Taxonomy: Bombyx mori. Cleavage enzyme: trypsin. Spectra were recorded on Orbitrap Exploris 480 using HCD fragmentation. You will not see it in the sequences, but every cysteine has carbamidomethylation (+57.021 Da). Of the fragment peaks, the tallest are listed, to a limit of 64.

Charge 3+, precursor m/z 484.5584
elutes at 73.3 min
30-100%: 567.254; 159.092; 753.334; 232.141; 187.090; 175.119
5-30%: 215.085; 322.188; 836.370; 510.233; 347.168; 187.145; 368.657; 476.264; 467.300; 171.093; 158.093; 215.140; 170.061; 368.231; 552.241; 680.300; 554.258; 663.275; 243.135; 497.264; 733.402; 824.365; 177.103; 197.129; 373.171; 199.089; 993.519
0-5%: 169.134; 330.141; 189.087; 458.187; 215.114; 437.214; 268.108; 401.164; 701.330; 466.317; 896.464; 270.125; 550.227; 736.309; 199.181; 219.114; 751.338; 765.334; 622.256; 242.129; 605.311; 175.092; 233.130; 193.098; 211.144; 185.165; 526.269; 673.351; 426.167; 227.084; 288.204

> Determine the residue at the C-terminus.
Arginine, written R.

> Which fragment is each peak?
y1 +R = 175.119, y2 +F = 322.188, y3 +D = 437.214, y3²⁺ = 219.114, y4 +D = 552.241, y5 +Q = 680.300, y6 +A = 751.338, b4 = 554.258, b5 +F = 701.330, y1-NH3 = 158.093, y4-NH3²⁺ = 268.108, y5-NH3 = 663.275, a4 = 526.269

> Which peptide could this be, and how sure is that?
KFDYFAQDDFR
Certainty: secure

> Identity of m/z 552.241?
The ion y4 gives the peak at m/z 552.241; it corresponds to the last 4 residues (DDFR), charge 1+.

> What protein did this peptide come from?
protein-glutamine gamma-glutamyltransferase (A0A8R1WMV4), residues 636 to 646 (other genes whose proteins hold it: 2).

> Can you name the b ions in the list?
b4 and b5.